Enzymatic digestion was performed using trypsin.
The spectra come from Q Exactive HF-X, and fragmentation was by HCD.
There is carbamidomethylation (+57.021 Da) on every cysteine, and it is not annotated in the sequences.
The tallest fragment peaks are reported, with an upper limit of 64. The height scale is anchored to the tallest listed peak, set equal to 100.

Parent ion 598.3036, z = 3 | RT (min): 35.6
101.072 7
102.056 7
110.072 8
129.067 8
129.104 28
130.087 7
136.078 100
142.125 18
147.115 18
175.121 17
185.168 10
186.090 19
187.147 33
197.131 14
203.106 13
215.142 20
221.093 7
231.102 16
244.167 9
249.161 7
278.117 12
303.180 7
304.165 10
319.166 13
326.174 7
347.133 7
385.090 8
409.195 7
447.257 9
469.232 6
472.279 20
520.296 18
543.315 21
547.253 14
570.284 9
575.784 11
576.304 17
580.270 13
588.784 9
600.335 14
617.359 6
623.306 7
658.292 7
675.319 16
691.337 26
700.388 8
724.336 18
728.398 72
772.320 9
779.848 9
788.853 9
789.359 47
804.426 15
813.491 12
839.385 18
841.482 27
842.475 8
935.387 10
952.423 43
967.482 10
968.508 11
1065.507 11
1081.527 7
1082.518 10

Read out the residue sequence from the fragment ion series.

The precursor appears at m/z 598.3036 with charge 3+; its neutral mass is 1791.889 Da.

y-ion ladder, read starting at the C-terminus, from H2O plus a proton (19.018):
y1 175.121: +156.103 = R
y2 304.165: +129.044 = E
y4 547.253: +243.088 = maybe D + Q, or E + N, or G + W; order not shown
y5 675.319: +128.066 = Q
y6 789.359: +114.040 = N
y7 952.423: +163.064 = Y
y8 1065.507: +113.084 = L/I
End of the y ladder to MH+: 727.39 = a gap that this step does not resolve

b ions in order from the N-terminus, measured from a proton (1.007):
b ion 472.279: +471.272 = a gap that this step does not resolve
b ion 543.315: +71.036 = A
b ion 600.335: +57.020 = G
b ion 728.398: +128.063 = Q
b ion 841.482: +113.084 = L/I

These steps get as far as <471.272>AGQLYNQ<243.088>ER, leaving the gaps open. Any L could be I.

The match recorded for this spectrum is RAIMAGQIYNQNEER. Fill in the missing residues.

RAIM accounts for the 471.272 gap (calc. 471.263).
NE accounts for the 243.088 gap (calc. 243.086).
Peptide mass: 1791.869 Da (calculated).

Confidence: very strong
Explained peaks: 136.078 immonium Y | 728.398 b7 | 789.359 y6 | 952.423 y7 | 841.482 b8 | 543.315 b5 | 472.279 b4 | 186.090 internal GQ | 175.121 y1 | 675.319 y5 | 547.253 y4 | 600.335 b6 | 813.491 a8 | 278.117 internal YN | 1065.507 y8 | 304.165 y2 | 129.067 internal AG | 102.056 immonium E | 101.072 immonium Q | 658.292 y5-NH3